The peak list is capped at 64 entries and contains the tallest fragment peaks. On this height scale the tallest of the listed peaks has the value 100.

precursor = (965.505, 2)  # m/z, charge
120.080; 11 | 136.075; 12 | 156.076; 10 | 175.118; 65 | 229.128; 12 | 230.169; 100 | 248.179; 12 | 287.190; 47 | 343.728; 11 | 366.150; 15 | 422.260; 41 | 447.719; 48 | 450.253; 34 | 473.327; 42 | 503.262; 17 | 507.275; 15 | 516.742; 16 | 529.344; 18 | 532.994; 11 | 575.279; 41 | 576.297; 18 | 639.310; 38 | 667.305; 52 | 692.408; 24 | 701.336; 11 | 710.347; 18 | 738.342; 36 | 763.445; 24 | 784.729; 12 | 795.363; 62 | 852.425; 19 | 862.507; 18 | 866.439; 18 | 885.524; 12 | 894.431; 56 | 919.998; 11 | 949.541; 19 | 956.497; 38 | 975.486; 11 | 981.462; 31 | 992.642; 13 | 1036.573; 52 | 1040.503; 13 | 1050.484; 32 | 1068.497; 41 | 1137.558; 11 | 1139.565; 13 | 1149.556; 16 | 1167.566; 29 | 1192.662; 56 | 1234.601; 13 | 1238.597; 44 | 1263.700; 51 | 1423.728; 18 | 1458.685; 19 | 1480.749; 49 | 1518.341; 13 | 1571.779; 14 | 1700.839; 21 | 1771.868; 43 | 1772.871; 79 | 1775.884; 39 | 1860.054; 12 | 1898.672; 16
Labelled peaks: 175.12 is y1 +R, 529.34 is y5, 692.41 is y6 +Y, 763.45 is y7 +A, 862.51 is y8 +V, 949.54 is y9 +S, 1036.57 is y10 +S, 1192.66 is y12 +GV, 1263.70 is y13 +A, 1423.73 is y14 +C[Carbamidomethyl], 1480.75 is y15 +G, 287.19 is b1 +[TMT6plex]-G, 450.25 is b2 +Y, 507.28 is b3 +G, 667.31 is b4 +C[Carbamidomethyl], 738.34 is b5 +A, 795.36 is b6 +G, 894.43 is b7 +V, 981.46 is b8 +S, 1068.50 is b9 +S, 1167.57 is b10 +V, 1238.60 is b11 +A, 1458.69 is b13 +YG, 1571.78 is b14 +L, 229.13 is y2-NH3, 1050.48 is b9-H2O, 1149.56 is b10-H2O, 422.26 is a2, 639.31 is a4, 710.35 is a5, 866.44 is a7, 1040.50 is a9, 1139.57 is a10, 956.50 is precursor-H2O++, 136.08 is Imm-Y, 230.17 is intact tag
Candidate: [TMT6plex]-GYGC[Carbamidomethyl]AGVSSVAYGLLAR, 0.99
Formula: C82[13C]4H137N22[15N]O25S
Calculated mass: 1928.9981 Da
Source protein: Glutaryl-CoA dehydrogenase, mitochondrial (GCDH, A0ABI8ARR6)
Residues: 112-128
Neutral mass: 1928.995 Da

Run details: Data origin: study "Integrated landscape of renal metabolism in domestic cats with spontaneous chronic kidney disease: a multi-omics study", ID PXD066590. Organism(s): Felis catus. The sample: material: kidney cortex. The proteins had been digested by trypsin. The measurements were made on Orbitrap Fusion Lumos.